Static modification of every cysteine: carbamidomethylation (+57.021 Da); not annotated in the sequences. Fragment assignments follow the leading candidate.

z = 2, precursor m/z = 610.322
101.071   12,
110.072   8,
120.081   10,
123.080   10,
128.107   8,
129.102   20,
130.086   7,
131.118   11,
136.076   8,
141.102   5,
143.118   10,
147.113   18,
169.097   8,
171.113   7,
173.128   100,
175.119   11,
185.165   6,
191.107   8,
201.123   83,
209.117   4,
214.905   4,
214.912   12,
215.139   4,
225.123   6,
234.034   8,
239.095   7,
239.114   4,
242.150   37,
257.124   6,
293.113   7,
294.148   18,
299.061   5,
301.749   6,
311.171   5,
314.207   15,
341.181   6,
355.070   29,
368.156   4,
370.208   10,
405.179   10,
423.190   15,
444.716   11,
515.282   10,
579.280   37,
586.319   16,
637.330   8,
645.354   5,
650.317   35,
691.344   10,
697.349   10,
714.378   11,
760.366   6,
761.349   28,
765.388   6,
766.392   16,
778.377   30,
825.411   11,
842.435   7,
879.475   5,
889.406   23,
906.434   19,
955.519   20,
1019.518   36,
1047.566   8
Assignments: 147.113 y1+ +K, 294.148 y2+ +M[Oxidation], 423.190 y3+ +E, 579.280 y5+ +GV, 650.317 y6+ +A, 778.377 y7+ +Q, 906.434 y8+ +Q, 1019.518 y9+ +L, 201.123 b2+ +SI, 314.207 b3+ +L, 129.102 y1-H2O+, 130.086 y1-NH3+, 405.179 y3-H2O+, 515.282 y5-CH4SO+, 586.319 y6-CH4SO+, 714.378 y7-CH4SO+, 760.366 y7-H2O+, 761.349 y7-NH3+, 842.435 y8-CH4SO+, 889.406 y8-NH3+, 444.716 y8-H2O++, 955.519 y9-CH4SO+, 173.128 a2+, 242.150 internal LQ, 257.124 internal QQ, 370.208 internal LQQ, 101.071 Q immonium
Leading candidate: SILQQAGVEM[Oxidation]K - very high
Mods: oxidation on M10
Molecular formula: C51H90N14O18S
Monoisotopic mass: 1218.6278 Da
Backbone bonds with an ion: 8 of 10
Protein match: Protein mono-ADP-ribosyltransferase PARP9 (PARP9, Q8IXQ6)
Protein's organism: Homo sapiens
Observed mass: 1218.629 Da

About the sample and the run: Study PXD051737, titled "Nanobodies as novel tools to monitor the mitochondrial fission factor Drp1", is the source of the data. Organism(s): Homo sapiens. Conditions of this sample: strain: U2OS; material: cell lysate pull-down (bound fraction); extract: nanotrap immunoprecipitation. The protease here was trypsin. The instrument in this experiment was Q Exactive HF. Note that fragments of known charge are reported as if singly charged.